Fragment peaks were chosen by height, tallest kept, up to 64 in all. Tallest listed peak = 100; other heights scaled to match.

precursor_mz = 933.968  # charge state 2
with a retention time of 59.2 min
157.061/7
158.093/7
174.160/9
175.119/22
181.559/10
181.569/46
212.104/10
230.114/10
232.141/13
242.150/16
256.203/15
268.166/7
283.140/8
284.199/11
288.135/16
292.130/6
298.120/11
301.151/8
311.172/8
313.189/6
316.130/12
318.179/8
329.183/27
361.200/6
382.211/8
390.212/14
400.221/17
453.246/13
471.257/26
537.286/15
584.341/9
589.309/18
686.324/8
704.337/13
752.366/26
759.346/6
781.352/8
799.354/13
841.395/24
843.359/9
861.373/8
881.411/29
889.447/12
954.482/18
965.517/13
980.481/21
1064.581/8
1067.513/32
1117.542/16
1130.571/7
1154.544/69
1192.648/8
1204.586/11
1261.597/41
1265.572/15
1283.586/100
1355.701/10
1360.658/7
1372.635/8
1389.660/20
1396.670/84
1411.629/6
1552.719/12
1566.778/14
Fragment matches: 158.093 y(1)-NH3 | 175.119 y(1) | 212.104 b(3)-H2O | 230.114 b(3) | 232.141 y(2) | 242.150 internal AK(+42.01) | 256.203 internal K(+42.01)I-CO | 283.140 b(4)-H2O | 284.199 internal K(+42.01)I | 301.151 b(4) | 311.172 internal SAK(+42.01)-H2O | 329.183 internal SAK(+42.01) | 390.212 y(4) | 400.221 internal ASAK(+42.01) | 453.246 b(5)-H2O | 471.257 b(5) | 584.341 b(6) | 752.366 y(7) | 881.411 y(8) | 889.447 y(17)-H2O(2+) | 980.481 y(9) | 1067.513 y(10) | 1154.544 y(11) | 1265.572 y(12)-H2O | 1283.586 y(12) | 1396.670 y(13) | 1566.778 y(14)
Plausible peptides: {"AASAK(+42.01)IESSVESQFSAGR": 0.99}
Mods: acetylation on K5
Formula: C78H127N23O30
Explained intensity: 58%
Cleavages seen: 12 of 17
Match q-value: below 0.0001
Organism: Saccharomyces cerevisiae
Residues whose order the peaks leave open: A1-S3, S12-F14, S15-A16

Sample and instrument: The sample comes from Saccharomyces cerevisiae. Sample conditions: material: cells; medium: medium lacking leucine and uracil. Digestion protease: trypsin. MS/MS on Orbitrap Eclipse, fragmentation by HCD.